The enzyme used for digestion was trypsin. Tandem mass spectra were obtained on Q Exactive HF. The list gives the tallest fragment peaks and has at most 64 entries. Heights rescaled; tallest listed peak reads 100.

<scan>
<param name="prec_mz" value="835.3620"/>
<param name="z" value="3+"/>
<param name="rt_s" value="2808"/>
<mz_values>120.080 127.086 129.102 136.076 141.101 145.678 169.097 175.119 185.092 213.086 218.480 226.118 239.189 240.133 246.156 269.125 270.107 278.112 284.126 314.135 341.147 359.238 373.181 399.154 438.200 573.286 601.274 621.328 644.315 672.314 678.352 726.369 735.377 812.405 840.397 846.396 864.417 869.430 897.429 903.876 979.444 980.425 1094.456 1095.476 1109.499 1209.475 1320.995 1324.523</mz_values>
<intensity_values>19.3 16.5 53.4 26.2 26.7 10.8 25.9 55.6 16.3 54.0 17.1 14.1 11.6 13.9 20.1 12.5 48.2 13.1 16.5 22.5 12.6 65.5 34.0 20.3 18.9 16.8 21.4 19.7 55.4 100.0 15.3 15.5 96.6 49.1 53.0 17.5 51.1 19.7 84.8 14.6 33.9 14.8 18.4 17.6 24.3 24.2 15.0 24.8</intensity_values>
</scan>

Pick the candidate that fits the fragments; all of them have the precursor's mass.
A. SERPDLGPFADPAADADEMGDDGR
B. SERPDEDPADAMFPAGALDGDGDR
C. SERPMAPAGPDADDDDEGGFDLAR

C fits best.

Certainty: 0.99
Fragment assignments: immonium F 120.080 | int AP-CO 141.101 | int AP 169.097 | y1 175.119 | int PD-CO 185.092 | int PD 213.086 | int PAG 226.118 | int APA 240.133 | y2 246.156 | int GPD 270.107 | y3 359.238 | b3 373.181 | b5 601.274 | y5 621.328 | a6 644.315 | b6 672.314 | y6 678.352 | y7 735.377 | a8 812.405 | b8 840.397 | y8-H2O 846.396 | y8 864.417 | a9 869.430 | b9 897.429 | y9 979.444 | y10 1094.456 | b11 1109.499 | y12 1324.523